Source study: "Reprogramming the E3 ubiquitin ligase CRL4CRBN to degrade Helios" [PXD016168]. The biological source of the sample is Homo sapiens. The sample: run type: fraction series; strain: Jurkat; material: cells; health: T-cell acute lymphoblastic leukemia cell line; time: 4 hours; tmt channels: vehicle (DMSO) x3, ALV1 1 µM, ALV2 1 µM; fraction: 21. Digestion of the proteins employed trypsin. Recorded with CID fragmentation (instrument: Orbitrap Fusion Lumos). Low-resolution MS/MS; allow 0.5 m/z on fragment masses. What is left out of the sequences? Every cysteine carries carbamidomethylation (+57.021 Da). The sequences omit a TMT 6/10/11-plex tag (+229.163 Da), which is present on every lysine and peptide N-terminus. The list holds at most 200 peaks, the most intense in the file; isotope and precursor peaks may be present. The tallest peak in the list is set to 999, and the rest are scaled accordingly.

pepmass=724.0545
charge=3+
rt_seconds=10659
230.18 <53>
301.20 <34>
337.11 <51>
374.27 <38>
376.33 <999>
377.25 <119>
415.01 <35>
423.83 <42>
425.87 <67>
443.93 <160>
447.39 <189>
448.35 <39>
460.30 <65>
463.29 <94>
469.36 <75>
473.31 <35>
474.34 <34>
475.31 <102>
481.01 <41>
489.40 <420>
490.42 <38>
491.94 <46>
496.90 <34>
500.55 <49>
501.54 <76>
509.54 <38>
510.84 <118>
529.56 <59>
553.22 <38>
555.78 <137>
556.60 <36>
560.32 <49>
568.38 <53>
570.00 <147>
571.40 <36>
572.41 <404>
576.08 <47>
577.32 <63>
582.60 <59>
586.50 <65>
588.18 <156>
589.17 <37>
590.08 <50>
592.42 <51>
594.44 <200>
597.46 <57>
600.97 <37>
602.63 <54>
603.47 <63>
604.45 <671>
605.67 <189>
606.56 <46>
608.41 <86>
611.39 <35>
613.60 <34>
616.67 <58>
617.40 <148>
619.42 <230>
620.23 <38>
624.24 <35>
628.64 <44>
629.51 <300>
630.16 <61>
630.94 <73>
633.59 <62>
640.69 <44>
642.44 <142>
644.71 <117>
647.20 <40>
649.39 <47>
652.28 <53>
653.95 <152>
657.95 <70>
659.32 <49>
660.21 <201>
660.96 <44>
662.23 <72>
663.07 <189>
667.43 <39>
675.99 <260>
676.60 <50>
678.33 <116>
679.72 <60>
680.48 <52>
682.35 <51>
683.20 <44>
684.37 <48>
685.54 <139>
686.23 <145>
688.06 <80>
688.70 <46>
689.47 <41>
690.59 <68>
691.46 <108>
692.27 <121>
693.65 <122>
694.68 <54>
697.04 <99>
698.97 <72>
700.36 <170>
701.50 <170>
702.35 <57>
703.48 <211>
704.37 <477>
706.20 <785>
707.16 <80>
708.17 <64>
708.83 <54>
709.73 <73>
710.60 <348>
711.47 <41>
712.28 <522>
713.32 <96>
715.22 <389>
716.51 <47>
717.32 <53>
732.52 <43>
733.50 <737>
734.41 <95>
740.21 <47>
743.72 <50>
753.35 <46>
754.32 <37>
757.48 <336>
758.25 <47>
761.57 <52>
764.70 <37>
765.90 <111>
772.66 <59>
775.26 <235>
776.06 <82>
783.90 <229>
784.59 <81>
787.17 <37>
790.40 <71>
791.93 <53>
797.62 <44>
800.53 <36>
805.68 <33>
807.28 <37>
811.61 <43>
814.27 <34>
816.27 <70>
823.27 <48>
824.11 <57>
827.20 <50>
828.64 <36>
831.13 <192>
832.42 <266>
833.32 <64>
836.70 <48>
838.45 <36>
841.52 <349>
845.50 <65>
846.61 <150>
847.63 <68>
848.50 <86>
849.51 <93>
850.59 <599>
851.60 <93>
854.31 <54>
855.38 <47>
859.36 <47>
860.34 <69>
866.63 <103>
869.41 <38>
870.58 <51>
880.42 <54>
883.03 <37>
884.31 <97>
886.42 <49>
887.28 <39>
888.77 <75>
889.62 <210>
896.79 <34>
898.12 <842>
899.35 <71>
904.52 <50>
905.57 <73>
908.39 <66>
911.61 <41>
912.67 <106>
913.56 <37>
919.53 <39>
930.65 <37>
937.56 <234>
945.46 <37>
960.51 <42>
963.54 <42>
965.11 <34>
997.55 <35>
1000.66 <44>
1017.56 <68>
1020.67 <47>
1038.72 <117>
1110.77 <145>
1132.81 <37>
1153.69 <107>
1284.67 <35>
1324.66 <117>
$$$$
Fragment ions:
376.33	y1 +K
489.40	y2 +L
604.45	y3 +D
733.50	y4 +E
846.61	y5 +L
960.51	y6 +N
1017.56	y7 +G
617.40	y9 2+ +TN[+0.9840]
301.20	b1 +A
572.41	b4 +TGL
850.59	b6 +FM
937.56	b7 +S
1038.72	b8 +T
1153.69	b9 +N[+0.9840]
1324.66	b11 +GN
663.07	b11 2+
783.90	b13 2+ +LE
841.52	b14 2+ +D
898.12	b15 2+ +L
701.50	b5-H2O
510.84	b8-H2O 2+
653.95	b11-H2O 2+
710.60	b12-H2O 2+
374.27	a2
691.46	a5
832.42	b14-H2O 2+ or b6-H2O
377.25	y1 isotope
490.42	y2 isotope
702.35	b5-H2O isotope
734.41	y4 isotope
847.63	y5 isotope
851.60	b6 isotope
Sequence: ATGLFMSTN[+0.9840]GNLEDLK (confidence 95%)
Mass error: +1.1 ppm | Share of listed intensity explained: 36% | Bonds covered: 12 of 15 | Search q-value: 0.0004 | Neutral mass: 2169.142 Da | Order taken from the database: T2-L4, F5-M6